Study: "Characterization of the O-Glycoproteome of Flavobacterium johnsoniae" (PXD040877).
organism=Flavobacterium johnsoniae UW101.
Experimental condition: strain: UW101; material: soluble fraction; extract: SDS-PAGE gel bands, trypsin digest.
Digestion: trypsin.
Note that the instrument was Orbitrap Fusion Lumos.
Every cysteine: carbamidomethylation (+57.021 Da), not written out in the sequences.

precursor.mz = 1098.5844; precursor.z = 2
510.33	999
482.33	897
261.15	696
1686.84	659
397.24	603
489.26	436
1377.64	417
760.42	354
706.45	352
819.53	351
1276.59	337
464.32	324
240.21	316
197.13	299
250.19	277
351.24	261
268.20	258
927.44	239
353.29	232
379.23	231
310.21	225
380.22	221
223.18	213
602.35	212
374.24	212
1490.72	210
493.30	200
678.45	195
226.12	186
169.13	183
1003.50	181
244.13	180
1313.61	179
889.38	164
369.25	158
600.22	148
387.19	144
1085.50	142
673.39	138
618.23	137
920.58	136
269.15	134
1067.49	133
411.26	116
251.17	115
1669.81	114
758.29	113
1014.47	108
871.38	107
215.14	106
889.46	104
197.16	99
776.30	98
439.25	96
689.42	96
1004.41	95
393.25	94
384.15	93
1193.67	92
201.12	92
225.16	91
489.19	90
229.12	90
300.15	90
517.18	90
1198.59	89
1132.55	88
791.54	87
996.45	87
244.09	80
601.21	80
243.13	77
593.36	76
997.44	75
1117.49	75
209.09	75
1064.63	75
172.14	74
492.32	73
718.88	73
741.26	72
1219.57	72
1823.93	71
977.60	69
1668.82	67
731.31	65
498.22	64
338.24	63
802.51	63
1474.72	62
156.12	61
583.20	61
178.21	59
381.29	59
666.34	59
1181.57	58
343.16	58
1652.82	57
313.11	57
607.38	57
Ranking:
1) [+26.0157]-KIELPVITGSENESAIDINK - 90%
PTMs: an acetaldehyde adduct on the N-terminus
Bonds covered: 17 of 19
Protein: Citrate synthase (Fjoh_0367, A5FN11)
Protein positions: 13-32
Protein's organism: Flavobacterium johnsoniae
Observed mass: 2195.154 Da
What each peak is: 169.13 is PV-CO internal; 197.13 is PV internal; 201.12 is ID-CO internal; 215.14 is IT internal; 229.12 is ID internal; 240.21 is a(2); 243.13 is IE internal; 244.09 is EN internal; 244.13 is y(2)-NH3; 250.19 is b(2)-H2O; 251.17 is b(2)-NH3; 261.15 is y(2); 268.20 is b(2); 300.15 is AID internal; 310.21 is LPV internal; 343.16 is DIN internal; 369.25 is a(3); 374.24 is y(3); 379.23 is b(3)-H2O; 380.22 is b(3)-NH3; 387.19 is SAID internal; 397.24 is b(3); 411.26 is PVIT internal; 439.25 is ELPV internal; 482.33 is a(4); 489.26 is y(4); 492.32 is b(4)-H2O; 493.30 is b(4)-NH3; 510.33 is b(4); 602.35 is y(5); 607.38 is b(5); 673.39 is y(6); 678.45 is a(6); 689.42 is b(6)-NH3; 706.45 is b(6); 718.88 is b(13)^2; 760.42 is y(7); 791.54 is a(7); 802.51 is b(7)-NH3; 819.53 is b(7); 889.46 is y(8); 920.58 is b(8); 977.60 is b(9); 1003.50 is y(9); 1064.63 is b(10); 1132.55 is y(10); 1193.67 is b(11); 1219.57 is y(11); 1276.59 is y(12); 1377.64 is y(13); 1490.72 is y(14); 1668.82 is y(16)-H2O; 1669.81 is y(16)-NH3; 1686.84 is y(16)